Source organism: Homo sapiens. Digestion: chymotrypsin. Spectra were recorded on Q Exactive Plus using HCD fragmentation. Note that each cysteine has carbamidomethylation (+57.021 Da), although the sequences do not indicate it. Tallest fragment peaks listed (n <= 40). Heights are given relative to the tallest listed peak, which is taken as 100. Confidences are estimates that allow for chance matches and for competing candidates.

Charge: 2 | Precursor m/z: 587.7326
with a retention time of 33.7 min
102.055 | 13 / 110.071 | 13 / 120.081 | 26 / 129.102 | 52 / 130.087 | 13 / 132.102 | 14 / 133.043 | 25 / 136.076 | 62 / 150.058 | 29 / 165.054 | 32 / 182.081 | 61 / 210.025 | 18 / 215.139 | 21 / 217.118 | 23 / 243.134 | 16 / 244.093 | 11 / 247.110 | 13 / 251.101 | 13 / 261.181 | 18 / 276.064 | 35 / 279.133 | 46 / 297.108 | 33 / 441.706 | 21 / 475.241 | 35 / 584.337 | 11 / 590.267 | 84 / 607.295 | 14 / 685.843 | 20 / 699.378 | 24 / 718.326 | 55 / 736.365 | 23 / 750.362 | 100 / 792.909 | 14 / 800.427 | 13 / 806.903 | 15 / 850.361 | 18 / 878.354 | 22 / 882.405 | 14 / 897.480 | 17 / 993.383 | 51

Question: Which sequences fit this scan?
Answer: RNGFDQCDY
ID confidence: very high

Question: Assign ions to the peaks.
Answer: 590.267 is b5, 136.076 is imm(Y), 182.081 is y1, 718.326 is b6, 993.383 is b8, 475.241 is b4, 297.108 is y2, 120.081 is imm(F), 133.043 is imm(C(cam)), 878.354 is b7, 850.361 is a7

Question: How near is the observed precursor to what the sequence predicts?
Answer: The computed m/z is 587.7327; the error is therefore -0.2 ppm.